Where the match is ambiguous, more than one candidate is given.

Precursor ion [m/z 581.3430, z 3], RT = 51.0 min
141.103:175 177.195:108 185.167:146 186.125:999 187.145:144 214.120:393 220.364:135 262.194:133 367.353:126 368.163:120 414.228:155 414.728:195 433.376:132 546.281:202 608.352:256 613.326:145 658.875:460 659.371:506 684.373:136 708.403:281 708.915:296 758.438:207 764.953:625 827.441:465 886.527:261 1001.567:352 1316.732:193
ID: NVLVTTIDKVLNWAR (confident)
Calculated monoisotopic mass: 1740.9887 Da
Share of listed intensity explained: 67%
Precursor neutral mass: 1741.007 Da
Order not fixed by the main ion series: N1-V2, T6-I7, N12-R15
Fragment matches:
546.281 y4
659.371 y5
758.438 y6
886.527 y7
1001.567 y8
608.352 y10^2
1316.732 y11
658.875 y11^2
708.403 y12^2
764.953 y13^2
214.120 b2
414.228 y3-H2O
186.125 a2

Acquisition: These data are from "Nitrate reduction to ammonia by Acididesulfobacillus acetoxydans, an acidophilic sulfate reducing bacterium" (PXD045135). Taxonomy: Acididesulfobacillus acetoxydans. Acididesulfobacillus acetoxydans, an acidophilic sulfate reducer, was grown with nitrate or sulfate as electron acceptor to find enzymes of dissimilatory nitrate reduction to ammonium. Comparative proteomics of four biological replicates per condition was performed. Sample conditions: strain: DSM 29876; material: cells; medium: anoxic basal medium with glycerol and yeast extract; time: mid-exponential phase; treatment: nitrate as electron acceptor (20 mM nitrate). Enzyme: trypsin. Mass spectrometer Orbitrap Exploris 480, fragmentation HCD.